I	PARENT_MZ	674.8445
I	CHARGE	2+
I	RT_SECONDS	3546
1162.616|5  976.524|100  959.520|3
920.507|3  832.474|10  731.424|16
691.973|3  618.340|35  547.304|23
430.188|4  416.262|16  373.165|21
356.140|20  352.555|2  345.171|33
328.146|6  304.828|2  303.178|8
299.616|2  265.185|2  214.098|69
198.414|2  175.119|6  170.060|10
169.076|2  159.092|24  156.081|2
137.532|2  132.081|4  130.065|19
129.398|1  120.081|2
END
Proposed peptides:
  WWGSTLAMLQR [99%]
Modified residues: none; Precursor mass error: -1.0 ppm; Matched intensity: 66%; Cleavages seen: 10 of 10; Protein's organism: Homo sapiens; Neutral mass: 1347.674 Da; Order not fixed by the main ion series: none
Labelled peaks:
976.524: y9
618.340: y5
345.171: a2
159.092: W immonium
547.304: y4
373.165: b2
416.262: y3
731.424: y6
832.474: y7
303.178: y2
175.119: y1
1162.616: y10
430.188: b3

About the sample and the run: Organism: Homo sapiens. Fragmented using HCD.